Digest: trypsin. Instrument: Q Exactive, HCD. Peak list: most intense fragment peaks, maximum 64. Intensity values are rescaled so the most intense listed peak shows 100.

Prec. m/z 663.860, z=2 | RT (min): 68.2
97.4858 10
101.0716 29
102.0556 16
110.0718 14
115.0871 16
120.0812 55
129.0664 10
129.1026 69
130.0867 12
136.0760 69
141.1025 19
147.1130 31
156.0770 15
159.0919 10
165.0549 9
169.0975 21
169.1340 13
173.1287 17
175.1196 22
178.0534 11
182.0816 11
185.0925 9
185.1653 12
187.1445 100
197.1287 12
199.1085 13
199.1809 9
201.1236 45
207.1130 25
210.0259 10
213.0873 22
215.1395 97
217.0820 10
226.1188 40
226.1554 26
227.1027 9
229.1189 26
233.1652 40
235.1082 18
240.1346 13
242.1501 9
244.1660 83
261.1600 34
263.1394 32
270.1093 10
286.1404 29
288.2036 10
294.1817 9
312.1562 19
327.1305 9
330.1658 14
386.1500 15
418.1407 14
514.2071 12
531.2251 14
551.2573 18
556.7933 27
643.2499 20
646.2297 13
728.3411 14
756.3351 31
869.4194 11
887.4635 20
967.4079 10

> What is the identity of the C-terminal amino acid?
Residue: lysine (K).

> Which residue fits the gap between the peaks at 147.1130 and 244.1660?
The difference is 97.0530, which corresponds to proline (P), residue mass 97.0528.

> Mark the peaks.
  101.0716 imm(Q)
  102.0556 imm(E)
  129.1026 y1-H2O
  130.0867 y1-NH3
  147.1130 y1
  187.1445 a2
  197.1287 b2-H2O
  215.1395 b2
  226.1554 y2-H2O
  244.1660 y2
  294.1817 b3-H2O
  386.1500 int(PQC[+57.0215])
  418.1407 int(C[+57.0215]QE)
  514.2071 int(PQC[+57.0215]Q)
  531.2251 int(C[+57.0215]QEL)
  556.7933 y9++
  643.2499 int(PQC[+57.0215]QE)
  728.3411 b6
  756.3351 int(PQC[+57.0215]QEL)
  887.4635 y7

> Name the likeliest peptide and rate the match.
TIPQC[+57.0215]QELLPK
Confidence: confident, 99%

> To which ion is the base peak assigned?
The peak at m/z 187.1445 is a2: the first 2 residues (TI), charge 1+, minus CO.